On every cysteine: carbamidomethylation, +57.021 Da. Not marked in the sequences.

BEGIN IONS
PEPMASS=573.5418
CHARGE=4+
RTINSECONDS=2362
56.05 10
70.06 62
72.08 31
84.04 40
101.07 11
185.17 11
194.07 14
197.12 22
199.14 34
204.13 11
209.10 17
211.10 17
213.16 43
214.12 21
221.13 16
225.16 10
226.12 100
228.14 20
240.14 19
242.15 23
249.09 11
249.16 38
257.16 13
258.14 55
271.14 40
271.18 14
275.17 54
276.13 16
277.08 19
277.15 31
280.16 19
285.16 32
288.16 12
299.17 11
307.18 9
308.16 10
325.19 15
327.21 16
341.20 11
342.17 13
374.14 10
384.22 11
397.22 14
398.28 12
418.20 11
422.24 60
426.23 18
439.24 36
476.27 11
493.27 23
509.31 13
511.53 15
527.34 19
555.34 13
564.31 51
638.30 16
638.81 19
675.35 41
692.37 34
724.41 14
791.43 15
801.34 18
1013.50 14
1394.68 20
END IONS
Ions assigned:
| m/z | ion |
|---|---|
| 275.17 | y2 |
| 422.24 | y3 |
| 493.27 | y4 |
| 564.31 | y5 |
| 692.37 | y6 |
| 791.43 | y7 |
| 213.16 | b2 |
| 638.30 | b11²⁺ |
| 257.16 | y2-H2O |
| 258.14 | y2-NH3 |
| 675.35 | y6-NH3 |
| 185.17 | a2 |
| 271.14 | internal-QAA |
| 325.19 | internal-PQV |
| 418.20 | internal-QAAF |
| 70.06 | imm(P) |
| 72.08 | imm(V) |
| 84.04 | imm(Q-NH3) |
| 101.07 | imm(Q) |
Potential peptides:
- VLAHHFGHDFNPQVQAAFQK - 0.90
Modified residues: none
Molecular formula: C106H151N31O27
Monoisotopic mass: 2290.1396 Da
Matched intensity: 42%
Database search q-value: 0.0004
Stretches of unproven order: V1-L2, A3-N11, P12-Q13, Q19-K20

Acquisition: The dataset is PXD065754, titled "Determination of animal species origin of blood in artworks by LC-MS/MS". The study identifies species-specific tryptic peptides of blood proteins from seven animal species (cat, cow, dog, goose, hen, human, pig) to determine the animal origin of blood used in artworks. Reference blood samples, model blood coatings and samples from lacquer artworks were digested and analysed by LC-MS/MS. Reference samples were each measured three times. Recorded for this sample: extract: tryptic peptide digest. Digestion enzyme: trypsin. Spectra were acquired on timsTOF HT.